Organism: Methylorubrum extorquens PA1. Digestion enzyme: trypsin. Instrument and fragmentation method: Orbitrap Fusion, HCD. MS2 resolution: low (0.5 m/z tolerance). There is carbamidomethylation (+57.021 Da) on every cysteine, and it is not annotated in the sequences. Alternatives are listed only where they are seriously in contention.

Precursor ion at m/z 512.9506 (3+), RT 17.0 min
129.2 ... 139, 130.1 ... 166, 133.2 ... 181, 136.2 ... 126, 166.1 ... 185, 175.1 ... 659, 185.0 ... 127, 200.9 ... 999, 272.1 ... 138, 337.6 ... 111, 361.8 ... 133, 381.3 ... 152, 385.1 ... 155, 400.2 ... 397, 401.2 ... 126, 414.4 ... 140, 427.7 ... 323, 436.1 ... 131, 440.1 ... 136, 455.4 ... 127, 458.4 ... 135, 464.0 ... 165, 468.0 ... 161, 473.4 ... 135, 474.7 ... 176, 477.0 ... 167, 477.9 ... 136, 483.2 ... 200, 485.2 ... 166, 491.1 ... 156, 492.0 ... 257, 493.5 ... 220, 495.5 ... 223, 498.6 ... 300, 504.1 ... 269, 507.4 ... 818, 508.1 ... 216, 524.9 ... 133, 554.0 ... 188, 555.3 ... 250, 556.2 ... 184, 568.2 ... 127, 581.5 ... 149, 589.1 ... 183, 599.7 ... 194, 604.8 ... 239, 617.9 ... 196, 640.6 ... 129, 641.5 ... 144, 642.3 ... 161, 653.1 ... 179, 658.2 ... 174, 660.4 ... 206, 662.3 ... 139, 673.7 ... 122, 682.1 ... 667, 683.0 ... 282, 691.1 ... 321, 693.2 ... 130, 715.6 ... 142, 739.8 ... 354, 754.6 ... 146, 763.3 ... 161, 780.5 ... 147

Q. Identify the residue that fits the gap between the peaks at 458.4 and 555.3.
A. With a residue mass of 97.1, proline (P) matches the gap of 96.9.

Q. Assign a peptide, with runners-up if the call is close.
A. RGGNISLRQPPGER
Confidence: 99%

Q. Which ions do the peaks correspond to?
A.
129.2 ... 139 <a1>, 130.1 ... 166 <?>, 133.2 ... 181 <?>, 136.2 ... 126 <b3 2+>, 166.1 ... 185 <?>, 175.1 ... 659 <y1>, 185.0 ... 127 <?>, 200.9 ... 999 <?>, 272.1 ... 138 <?>, 337.6 ... 111 <?>, 361.8 ... 133 <?>, 381.3 ... 152 <?>, 385.1 ... 155 <b4 or y10 3+>, 400.2 ... 397 <?>, 401.2 ... 126 <?>, 414.4 ... 140 <?>, 427.7 ... 323 <b8 2+>, 436.1 ... 131 <?>, 440.1 ... 136 <?>, 455.4 ... 127 <?>, 458.4 ... 135 <y4>, 464.0 ... 165 <?>, 468.0 ... 161 <?>, 473.4 ... 135 <?>, 474.7 ... 176 <?>, 477.0 ... 167 <y8 2+>, 477.9 ... 136 <?>, 483.2 ... 200 <?>, 485.2 ... 166 <?>, 491.1 ... 156 <?>, 492.0 ... 257 <b9 2+>, 493.5 ... 220 <?>, 495.5 ... 223 <?>, 498.6 ... 300 <?>, 504.1 ... 269 <?>, 507.4 ... 818 <p-H2O 3+>, 508.1 ... 216 <?>, 524.9 ... 133 <?>, 554.0 ... 188 <?>, 555.3 ... 250 <y5>, 556.2 ... 184 <?>, 568.2 ... 127 <?>, 581.5 ... 149 <?>, 589.1 ... 183 <b11 2+>, 599.7 ... 194 <?>, 604.8 ... 239 <?>, 617.9 ... 196 <?>, 640.6 ... 129 <?>, 641.5 ... 144 <?>, 642.3 ... 161 <?>, 653.1 ... 179 <?>, 658.2 ... 174 <?>, 660.4 ... 206 <?>, 662.3 ... 139 <y12 2+>, 673.7 ... 122 <?>, 682.1 ... 667 <b13 2+>, 683.0 ... 282 <?>, 691.1 ... 321 <y13 2+>, 693.2 ... 130 <?>, 715.6 ... 142 <?>, 739.8 ... 354 <?>, 754.6 ... 146 <?>, 763.3 ... 161 <?>, 780.5 ... 147 <?>

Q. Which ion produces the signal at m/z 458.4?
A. m/z 458.4: y4, the last 4 residues (PGER), charge 1+.

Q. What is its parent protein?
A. L,D-transpeptidase family protein (KEC54_15465, A0AAX3WBC5), residues 455 to 468 (shared; other genes: 1).

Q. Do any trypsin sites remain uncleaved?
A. The chain stayed uncut after R1 and R8, which makes 2.